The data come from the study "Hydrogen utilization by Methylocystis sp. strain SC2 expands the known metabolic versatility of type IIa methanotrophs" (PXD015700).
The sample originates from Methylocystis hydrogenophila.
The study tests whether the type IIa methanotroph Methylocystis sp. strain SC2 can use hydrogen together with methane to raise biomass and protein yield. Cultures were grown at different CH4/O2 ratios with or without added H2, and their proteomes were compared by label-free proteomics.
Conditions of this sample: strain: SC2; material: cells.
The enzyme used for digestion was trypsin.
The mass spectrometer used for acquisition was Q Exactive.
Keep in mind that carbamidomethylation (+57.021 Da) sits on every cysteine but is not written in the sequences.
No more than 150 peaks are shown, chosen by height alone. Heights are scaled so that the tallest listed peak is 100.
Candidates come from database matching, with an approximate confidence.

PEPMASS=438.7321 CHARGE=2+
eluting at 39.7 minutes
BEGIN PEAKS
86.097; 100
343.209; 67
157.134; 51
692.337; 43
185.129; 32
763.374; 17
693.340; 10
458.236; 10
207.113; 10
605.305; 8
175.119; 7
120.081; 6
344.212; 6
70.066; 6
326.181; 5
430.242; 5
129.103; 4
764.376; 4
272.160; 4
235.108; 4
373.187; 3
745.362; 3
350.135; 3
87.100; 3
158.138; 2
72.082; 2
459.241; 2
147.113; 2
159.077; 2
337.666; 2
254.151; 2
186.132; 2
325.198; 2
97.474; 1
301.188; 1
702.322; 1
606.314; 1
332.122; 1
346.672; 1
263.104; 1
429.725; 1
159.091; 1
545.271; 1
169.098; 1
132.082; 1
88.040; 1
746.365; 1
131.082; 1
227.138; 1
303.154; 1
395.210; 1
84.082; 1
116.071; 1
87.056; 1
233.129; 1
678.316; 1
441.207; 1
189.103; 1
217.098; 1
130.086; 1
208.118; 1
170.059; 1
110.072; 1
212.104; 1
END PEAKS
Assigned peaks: 70.066 = imm P, 86.097 = imm L/I, 87.100 = imm L/I iso1, 88.040 = imm D, 120.081 = imm F, 131.082 = internal-AS-CO, 157.134 = a2, 158.138 = a2 iso1, 159.077 = internal-AS, 169.098 = internal-PA, 175.119 = y1, 185.129 = b2, 186.132 = b2 iso1, 207.113 = internal-SF-CO, 208.118 = internal-SF-CO iso1, 217.098 = internal-SF-H2O, 235.108 = internal-SF, 254.151 = b3-H2O, 263.104 = internal-FD, 272.160 = b3, 303.154 = y5++, 325.198 = y3-H2O, 326.181 = y3-NH3, 332.122 = internal-SFD-H2O, 337.666 = y6-H2O++, 343.209 = y3, 344.212 = y3 iso1, 346.672 = y6++, 350.135 = internal-SFD, 373.187 = y7-H2O++, 429.725 = precursor-H2O++, 441.207 = y4-NH3, 458.236 = y4, 459.241 = y4 iso1, 605.305 = y5, 606.314 = y5 iso1, 692.337 = y6, 693.340 = y6 iso1, 745.362 = y7-H2O, 746.365 = y7-H2O iso1, 763.374 = y7, 764.376 = y7 iso1
Top hit: LASFDPAR
Probability correct: 99%
Modifications: none | Formula: C39H61N11O12 | Precursor error: -0.5 ppm | Matched intensity: 94% | Bond coverage: 6 of 7 | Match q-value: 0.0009 | Precursor neutral mass: 875.450 Da